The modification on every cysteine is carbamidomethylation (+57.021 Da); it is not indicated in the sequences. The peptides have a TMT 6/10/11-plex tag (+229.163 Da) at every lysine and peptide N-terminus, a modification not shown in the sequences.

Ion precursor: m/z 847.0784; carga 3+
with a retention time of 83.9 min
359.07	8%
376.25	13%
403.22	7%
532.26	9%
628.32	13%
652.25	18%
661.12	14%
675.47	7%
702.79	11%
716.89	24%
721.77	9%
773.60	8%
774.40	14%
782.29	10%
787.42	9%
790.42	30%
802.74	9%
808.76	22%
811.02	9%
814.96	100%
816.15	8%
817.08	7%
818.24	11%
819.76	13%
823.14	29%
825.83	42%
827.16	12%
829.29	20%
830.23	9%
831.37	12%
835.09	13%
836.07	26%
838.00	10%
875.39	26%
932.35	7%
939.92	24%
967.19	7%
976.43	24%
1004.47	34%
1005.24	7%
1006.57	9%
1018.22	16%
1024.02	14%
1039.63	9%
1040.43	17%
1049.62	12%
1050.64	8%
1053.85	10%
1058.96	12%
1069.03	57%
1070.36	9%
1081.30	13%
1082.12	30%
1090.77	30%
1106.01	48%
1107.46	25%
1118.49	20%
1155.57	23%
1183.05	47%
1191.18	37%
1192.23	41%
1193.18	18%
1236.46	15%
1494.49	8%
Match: VAQYVVREEEMGEEEEVER
Match confidence: 99%
Modified residues: only the fixed ones; Chemical formula: C104[13C]4H172N27[15N]O40S; Precursor mass error: +0.9 ppm; Intensity explained: 42%; Cleavages seen: 14 of 18; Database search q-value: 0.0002; Protein match: Chromodomain-helicase-DNA-binding protein 4 (CHD4, Q14839); Location: 1282-1300; Residues whose order the peaks leave open: Y4-V6
Peak identities: 1069.03 b(16)++ | 1106.01 y(18)++ | 1183.05 b(18)++ | 825.83 y(13)++ | 1004.47 b(15)++ | 790.42 y(6)+ or b(5)+ | 875.39 y(14)++ or b(13)++ | 1107.46 y(9)+ | 976.43 y(8)+ | 939.92 b(14)++ | 716.89 b(10)++ | 1118.49 b(17)++ | 652.25 b(9)++ | 1236.46 y(10)+ | 661.12 y(5)+ | 782.29 b(11)++ | 1006.57 y(16)++ | 811.02 b(12)++ | 532.26 y(4)+ | 1070.36 y(17)++ | 1494.49 y(12)+ | 403.22 y(3)+

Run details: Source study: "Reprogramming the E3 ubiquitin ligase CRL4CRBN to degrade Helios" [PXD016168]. The sample is from Homo sapiens. The sample: run type: fraction series; strain: Jurkat; material: cells; health: T-cell acute lymphoblastic leukemia cell line; time: 4 hours; tmt channels: vehicle (DMSO) x3, ALV1 1 µM, ALV2 1 µM; fraction: 4. The proteins underwent trypsin digestion. Spectra were recorded on Orbitrap Fusion Lumos using CID fragmentation. Fragment tolerance: 0.5 m/z.